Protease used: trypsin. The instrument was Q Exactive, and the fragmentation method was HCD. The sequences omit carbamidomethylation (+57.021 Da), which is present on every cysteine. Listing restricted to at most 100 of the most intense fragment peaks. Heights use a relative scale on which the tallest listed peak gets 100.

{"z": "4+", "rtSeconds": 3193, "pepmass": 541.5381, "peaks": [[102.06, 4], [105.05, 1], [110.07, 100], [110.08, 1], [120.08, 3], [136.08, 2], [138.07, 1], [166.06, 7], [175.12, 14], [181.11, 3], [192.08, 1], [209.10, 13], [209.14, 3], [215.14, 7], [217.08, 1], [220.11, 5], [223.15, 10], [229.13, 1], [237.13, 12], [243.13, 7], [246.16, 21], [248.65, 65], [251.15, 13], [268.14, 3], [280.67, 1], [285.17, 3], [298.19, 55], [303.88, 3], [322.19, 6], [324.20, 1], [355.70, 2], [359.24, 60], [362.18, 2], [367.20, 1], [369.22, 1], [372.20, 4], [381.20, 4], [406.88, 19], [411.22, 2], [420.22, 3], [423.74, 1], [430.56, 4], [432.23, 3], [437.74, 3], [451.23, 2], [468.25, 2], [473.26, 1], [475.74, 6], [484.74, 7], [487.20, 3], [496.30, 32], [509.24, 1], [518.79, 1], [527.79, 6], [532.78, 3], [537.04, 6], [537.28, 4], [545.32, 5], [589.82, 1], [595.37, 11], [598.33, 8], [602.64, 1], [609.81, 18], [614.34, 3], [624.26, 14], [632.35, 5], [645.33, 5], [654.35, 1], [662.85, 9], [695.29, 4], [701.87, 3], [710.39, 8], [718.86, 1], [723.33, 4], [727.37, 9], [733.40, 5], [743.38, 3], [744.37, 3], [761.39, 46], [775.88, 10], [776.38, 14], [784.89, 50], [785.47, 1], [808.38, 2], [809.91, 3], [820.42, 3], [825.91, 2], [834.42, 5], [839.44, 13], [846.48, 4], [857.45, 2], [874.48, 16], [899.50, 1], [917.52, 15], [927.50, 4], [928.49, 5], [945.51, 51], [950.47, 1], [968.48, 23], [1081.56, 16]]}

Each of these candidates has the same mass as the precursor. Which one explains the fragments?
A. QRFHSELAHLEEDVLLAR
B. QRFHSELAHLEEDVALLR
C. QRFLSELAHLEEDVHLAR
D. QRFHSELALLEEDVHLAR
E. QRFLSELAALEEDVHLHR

Option C.

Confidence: 99%
Ions assigned:
  102.06 imm E
  110.07 imm H
  120.08 imm F
  175.12 y_1
  181.11 int(AH-CO)
  209.10 int(AH)
  209.14 int(VH-CO)
  215.14 int(EL-CO)
  217.08 int(SE)
  223.15 int(HL-CO)
  229.13 y_2-NH3
  237.13 int(VH)
  243.13 int(EL)
  246.16 y_2
  248.65 y_4^2
  251.15 int(HL)
  268.14 b_2-NH3
  285.17 b_2
  298.19 y_5^2
  322.19 int(LAH)
  355.70 y_6^2
  359.24 y_3
  372.20 b_6-H2O^2
  381.20 b_6^2
  406.88 y_10^3
  411.22 y_7-H2O^2
  420.22 y_7^2
  430.56 y_11^3
  432.23 b_3
  437.74 b_7^2
  451.23 int(ELAH)
  468.25 y_12^3
  473.26 b_8^2
  475.74 y_8-H2O^2
  484.74 y_8^2
  487.20 int(LEED)
  496.30 y_4
  509.24 int(HLEE)
  532.78 b_9-H2O^2
  537.04 p-H2O^4
  537.28 p-NH3^4
  545.32 b_4
  595.37 y_5
  598.33 b_10^2
  609.81 y_10^2
  614.34 b_5-H2O
  632.35 b_5
  645.33 y_11^2
  662.85 b_11^2
  701.87 y_12^2
  710.39 y_6
  718.86 b_12-NH3^2
  727.37 b_12^2
  733.40 a_6
  743.38 b_6-H2O
  744.37 b_6-NH3
  761.39 b_6
  775.88 b_13-H2O^2
  776.38 b_13-NH3^2
  784.89 b_13^2
  809.91 y_14^2
  825.91 b_14-NH3^2
  834.42 b_14^2
  839.44 y_7
  846.48 a_7
  857.45 b_7-NH3
  874.48 b_7
  917.52 a_8
  927.50 b_8-H2O
  928.49 b_8-NH3
  945.51 b_8
  950.47 y_8-H2O
  968.48 y_8
  1081.56 y_9